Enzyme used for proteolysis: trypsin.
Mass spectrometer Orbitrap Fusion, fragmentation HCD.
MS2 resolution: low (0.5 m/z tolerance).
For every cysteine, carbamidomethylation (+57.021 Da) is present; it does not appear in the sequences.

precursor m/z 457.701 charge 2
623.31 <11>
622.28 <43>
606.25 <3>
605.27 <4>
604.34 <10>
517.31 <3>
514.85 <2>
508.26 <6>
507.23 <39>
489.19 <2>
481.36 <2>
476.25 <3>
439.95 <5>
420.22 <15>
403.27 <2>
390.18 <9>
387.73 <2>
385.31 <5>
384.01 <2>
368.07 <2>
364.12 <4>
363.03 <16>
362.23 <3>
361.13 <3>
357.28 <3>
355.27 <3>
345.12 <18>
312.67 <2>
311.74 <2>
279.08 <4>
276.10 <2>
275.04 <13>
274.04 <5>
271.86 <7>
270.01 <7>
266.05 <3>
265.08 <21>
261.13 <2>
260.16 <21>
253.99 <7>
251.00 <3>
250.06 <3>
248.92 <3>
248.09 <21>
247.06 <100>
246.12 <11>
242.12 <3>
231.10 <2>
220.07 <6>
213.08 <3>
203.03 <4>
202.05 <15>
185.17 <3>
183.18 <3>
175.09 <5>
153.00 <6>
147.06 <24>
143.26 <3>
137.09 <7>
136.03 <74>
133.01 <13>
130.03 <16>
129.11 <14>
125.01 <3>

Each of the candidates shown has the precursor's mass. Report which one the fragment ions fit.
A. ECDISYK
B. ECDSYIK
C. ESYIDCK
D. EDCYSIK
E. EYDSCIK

Answer: E

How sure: 0.99
Fragment ions:
129.11  y1-H2O
130.03  y1-NH3
136.03  Y immonium
147.06  y1
242.12  y2-H2O
260.16  y2
265.08  a2
275.04  b2-H2O
390.18  b3-H2O
420.22  y3
489.19  y4-H2O
507.23  y4
508.26  y4 iso1
604.34  y5-H2O
622.28  y5
623.31  y5 iso1